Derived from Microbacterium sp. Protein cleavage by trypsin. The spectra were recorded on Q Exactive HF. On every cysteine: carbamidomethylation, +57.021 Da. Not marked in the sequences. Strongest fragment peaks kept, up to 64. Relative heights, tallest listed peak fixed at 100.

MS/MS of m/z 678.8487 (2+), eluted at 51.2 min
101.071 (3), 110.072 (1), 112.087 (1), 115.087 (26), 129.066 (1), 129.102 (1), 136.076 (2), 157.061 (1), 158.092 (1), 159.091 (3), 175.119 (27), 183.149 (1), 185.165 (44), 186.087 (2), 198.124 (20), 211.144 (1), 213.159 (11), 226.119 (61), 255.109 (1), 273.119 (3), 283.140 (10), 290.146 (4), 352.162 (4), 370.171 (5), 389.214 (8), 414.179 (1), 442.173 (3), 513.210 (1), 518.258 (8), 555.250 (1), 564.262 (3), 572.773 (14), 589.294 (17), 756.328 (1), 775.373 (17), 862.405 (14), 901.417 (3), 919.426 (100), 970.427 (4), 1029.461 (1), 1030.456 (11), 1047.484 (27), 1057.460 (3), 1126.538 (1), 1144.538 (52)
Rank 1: VLPQGSWAEVDR
Estimated probability: 0.99
Modified residues: none | Formula: C60H93N17O19 | Monoisotopic mass: 1355.6834 Da | Mass error: -0.4 ppm | Backbone bonds with an ion: 10 of 11 | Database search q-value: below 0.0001 | Observed mass: 1355.683 Da | Residues whose order the peaks leave open: V1-L2
Annotation: y8 919.426; int. PQ 226.119; y10 1144.538; a2 185.165; y1 175.119; y9 1047.484; int. PQ-CO 198.124; y6 775.373; y5 589.294; y10²⁺ 572.773; y7 862.405; y9-NH3 1030.456; b2 213.159; int. PQG 283.140; y4 518.258; y3 389.214; int. PQGS 370.171; y2 290.146; imm(W) 159.091; y10-NH3²⁺ 564.262; y8-H2O 901.417; imm(Q) 101.071; y2-NH3 273.119; int. QG 186.087; y1-NH3 158.092; int. LP 211.144; int. LP-CO 183.149; imm(R-NH3) 112.087